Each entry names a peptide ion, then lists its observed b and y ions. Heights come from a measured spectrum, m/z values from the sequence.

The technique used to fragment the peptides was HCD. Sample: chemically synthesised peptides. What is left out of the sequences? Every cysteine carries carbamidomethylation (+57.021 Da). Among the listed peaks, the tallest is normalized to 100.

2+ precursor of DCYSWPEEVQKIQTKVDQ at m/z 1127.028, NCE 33
147.076;16(y1) 262.103;6(y2) 276.065;100(b2) 439.128;32(b3) 489.267;12(y4)
526.160;40(b4) 590.314;14(y5) 718.373;12(y6) 771.412;22(y13 2+) 831.457;11(y7)
864.452;10(y14 2+) 959.552;12(y8) 989.499;3(y16 2+) 1053.994;3(b17 2+) 1087.611;6(y9)
1186.679;4(y10) 1315.722;4(y11) 1444.764;3(y12) 1541.817;12(y13)

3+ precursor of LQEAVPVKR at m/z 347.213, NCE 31
175.119;37(y1) 242.150;8(b2) 250.171;38(y4 2+) 299.705;4(y5 2+) 303.214;13(y2)
335.224;1(y6 2+) 371.193;3(b3) 399.745;2(y7 2+) 402.282;12(y3) 442.230;3(b4)
499.335;100(y4) 598.404;8(y5) 669.441;10(y6) 798.483;2(y7)

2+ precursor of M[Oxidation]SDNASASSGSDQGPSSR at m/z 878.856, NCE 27
175.119;6(y1) 235.075;17(b2) 262.151;6(y2) 349.183;4(y3) 350.102;6(b3)
446.236;19(y4) 464.145;17(b4) 503.257;43(y5) 535.182;52(b5) 622.214;7(b6)
631.316;26(y6) 693.251;18(b7) 890.396;34(y9) 977.428;52(y10) 1064.460;100(y11)
1135.497;62(y12) 1222.529;97(y13) 1254.454;6(b13) 1293.567;29(y14) 1407.609;5(y15)
1522.636;6(y16)

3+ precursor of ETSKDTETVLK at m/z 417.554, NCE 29
147.113;57(y1) 180.136;2(y3 2+) 230.660;6(y4 2+) 231.098;6(b2) 260.197;94(y2)
359.265;35(y3) 446.225;3(b4) 460.313;100(y4) 467.266;10(y8 2+) 510.782;25(y9 2+)
561.306;8(y10 2+) 589.356;25(y5) 662.299;4(b6) 690.403;8(y6) 805.430;22(y7)
933.525;2(y8)

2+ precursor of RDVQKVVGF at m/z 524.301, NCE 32
166.086;37(y1) 223.108;43(y2) 272.135;8(b2) 314.182;6(b5 2+) 322.176;22(y3)
363.716;100(b6 2+) 371.204;14(b3) 413.251;67(b7 2+) 441.761;10(b8 2+) 499.262;53(b4)
549.340;4(y5) 627.357;88(b5) 726.426;86(b6) 825.494;16(b7) 882.516;4(b8)

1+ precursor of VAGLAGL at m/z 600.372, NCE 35
132.102;11(y1) 171.113;30(b2) 189.123;9(y2) 228.134;100(b3) 260.160;29(y3)
341.218;58(b4) 373.245;9(y4) 412.255;49(b5) 430.266;9(y5) 469.277;29(b6)
501.303;5(y6)

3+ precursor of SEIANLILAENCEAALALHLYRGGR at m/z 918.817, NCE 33
175.119;5(y1) 217.082;46(b2) 232.140;1(y2) 289.162;8(y3) 330.166;23(b3)
401.203;10(b4) 429.738;1(y7 2+) 445.263;1(y4) 486.280;1(y8 2+) 515.246;8(b5)
521.799;3(y9 2+) 578.341;2(y10 2+) 608.326;3(y5) 613.859;3(y11 2+) 628.330;18(b6)
649.378;10(y12 2+) 713.899;2(y13 2+) 721.410;2(y6) 741.414;2(b7) 793.915;6(y14 2+)
850.936;25(y15 2+) 858.469;3(y7) 915.457;27(y16 2+) 950.976;64(y17 2+) 971.553;2(y8)
1007.518;100(y18 2+) 1042.590;3(y9) 1064.060;69(y19 2+) 1120.602;18(y20 2+) 1155.675;1(y10)
1177.624;23(y21 2+) 1213.142;16(y22 2+) 1269.684;4(y23 2+) 1297.749;2(y12)

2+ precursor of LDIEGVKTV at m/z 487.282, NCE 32
118.086;14(y1) 219.134;20(y2) 229.118;100(b2) 342.202;12(b3) 347.229;72(y3)
373.226;8(y7 2+) 446.297;9(y4) 471.245;5(b4) 503.319;66(y5) 528.266;4(b5)
627.335;5(b6) 632.361;69(y6) 745.445;49(y7) 856.477;6(b8) 860.472;48(y8)

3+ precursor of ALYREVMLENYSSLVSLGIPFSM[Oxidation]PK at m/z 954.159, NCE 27
147.113;3(y1) 244.166;17(y2) 361.681;2(y6 2+) 391.201;5(y3) 418.223;1(y7 2+)
478.233;3(y4) 504.293;2(b4) 553.289;2(b9 2+) 610.311;11(b10 2+) 691.842;28(b11 2+)
722.354;100(y6) 732.404;14(b6) 735.358;9(b12 2+) 778.874;3(b13 2+) 821.431;4(y15 2+)
835.438;22(y7) 863.444;14(b7) 884.951;5(b15 2+) 892.460;76(y8) 928.467;5(b16 2+)
976.528;20(b8) 1005.544;17(y9) 1013.519;4(b18 2+) 1092.576;40(y10) 1105.571;16(b9)
1191.644;21(y11) 1219.614;13(b10) 1304.728;2(y12) 1382.677;8(b11) 1391.760;3(y13)
1469.709;5(b12) 1478.792;3(y14) 1556.741;5(b13) 1669.825;5(b14) 1768.894;2(b15)

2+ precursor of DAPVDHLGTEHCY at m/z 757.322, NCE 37
182.081;8(y1) 187.071;14(b2) 284.124;33(b3) 342.112;100(y2) 383.193;10(b4)
403.196;1(b8 2+) 453.719;1(b9 2+) 479.171;63(y3) 498.219;3(b5) 508.716;9(y8 2+)
566.230;8(y9 2+) 586.770;3(b11 2+) 615.764;4(y10 2+) 635.278;34(b6) 664.290;16(y11 2+)
699.809;2(y12 2+) 709.261;7(y5) 766.282;47(y6) 805.384;8(b8) 879.367;28(y7)
906.432;5(b9) 1016.425;22(y8) 1035.474;13(b10) 1131.452;16(y9) 1172.533;3(b11)
1230.521;6(y10) 1327.574;3(y11)

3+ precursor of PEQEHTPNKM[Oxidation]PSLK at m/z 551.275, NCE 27
147.113;28(y1) 227.103;46(b2) 260.197;7(y2) 311.135;21(b5 2+) 355.161;9(b3)
361.659;53(b6 2+) 444.282;18(y4) 465.758;70(y8 2+) 516.281;30(y9 2+) 531.254;14(b9 2+)
584.811;7(y10 2+) 621.263;23(b5) 649.332;18(y11 2+) 713.361;100(y12 2+) 722.310;30(b6)
753.356;26(b13 2+) 777.883;91(y13 2+) 930.508;49(y8)

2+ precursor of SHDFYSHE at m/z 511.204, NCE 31
148.060;4(y1) 225.098;100(b2) 285.119;42(y2) 340.125;24(b3) 372.151;23(y3)
437.678;3(b7 2+) 467.688;28(y7 2+) 487.194;12(b4) 535.215;14(y4) 650.257;16(b5)
682.283;14(y5) 737.289;13(b6) 797.310;47(y6)

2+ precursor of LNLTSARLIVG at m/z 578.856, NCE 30
175.108;27(y2) 228.134;100(b2) 288.192;1(y3) 341.218;17(b3) 378.722;8(b7 2+)
435.264;12(b8 2+) 442.266;5(b4) 465.293;1(y9 2+) 491.806;2(b9 2+) 541.340;3(b10 2+)
557.377;4(y5) 628.414;12(y6) 715.446;49(y7) 756.436;9(b7) 816.494;79(y8)
869.520;24(b8) 929.578;59(y9) 982.604;32(b9) 1043.621;9(y10)